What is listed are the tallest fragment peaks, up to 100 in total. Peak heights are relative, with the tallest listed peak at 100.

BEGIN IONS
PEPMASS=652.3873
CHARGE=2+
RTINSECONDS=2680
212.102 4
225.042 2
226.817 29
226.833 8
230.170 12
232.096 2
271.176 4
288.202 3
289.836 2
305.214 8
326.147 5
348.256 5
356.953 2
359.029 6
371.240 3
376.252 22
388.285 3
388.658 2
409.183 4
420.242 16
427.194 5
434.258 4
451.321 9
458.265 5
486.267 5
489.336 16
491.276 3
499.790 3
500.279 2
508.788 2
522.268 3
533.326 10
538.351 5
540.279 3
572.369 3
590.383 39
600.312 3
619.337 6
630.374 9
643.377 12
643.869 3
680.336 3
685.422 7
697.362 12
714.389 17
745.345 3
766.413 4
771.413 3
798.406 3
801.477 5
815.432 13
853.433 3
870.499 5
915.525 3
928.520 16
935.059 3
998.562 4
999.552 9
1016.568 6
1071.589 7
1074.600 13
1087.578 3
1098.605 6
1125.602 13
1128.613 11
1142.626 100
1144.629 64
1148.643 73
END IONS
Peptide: (tmtpro)-AITPNNTIR
Certainty: 99%
Modified residues: a TMTpro tag on the N-terminus
Molecular formula: C50[13C]7H99N15[15N]2O17
Error: +1.5 ppm
Explained intensity: 31%
Bond coverage: 6 of 8
Protein's organism: Bdellovibrio bacteriovorus
Measured neutral mass: 1302.760 Da
Identified fragments:
- 590.383: b3
- 376.252: b1
- 714.389: y6
- 928.520: y8
- 489.336: b2
- 815.432: y7
- 697.362: y6-NH3
- 643.377: precursor-H2O^2+
- 305.214: tag ion
- 1016.568: b7
- 801.477: b5
- 486.267: y4-NH3
- 326.147: internal PNN
- 427.194: internal TPNN
- 348.256: a1
- 271.176: y2-NH3
- 998.562: b7-H2O
- 288.202: y2
- 643.869: precursor-NH3^2+
- 798.406: y7-NH3
- 915.525: b6
- 600.312: y5-NH3
- 540.279: internal PNNTI
- 371.240: y3-H2O
- 572.369: b3-H2O

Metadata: Sample source (organism): Bdellovibrio bacteriovorus HD100. The sample: strain: HD100 and K-12 MG1655; material: cell pellet; genotype: wild type; medium: Ca/HEPES buffer. The proteins had been digested by trypsin. Tandem mass spectra were obtained on Orbitrap Fusion Lumos.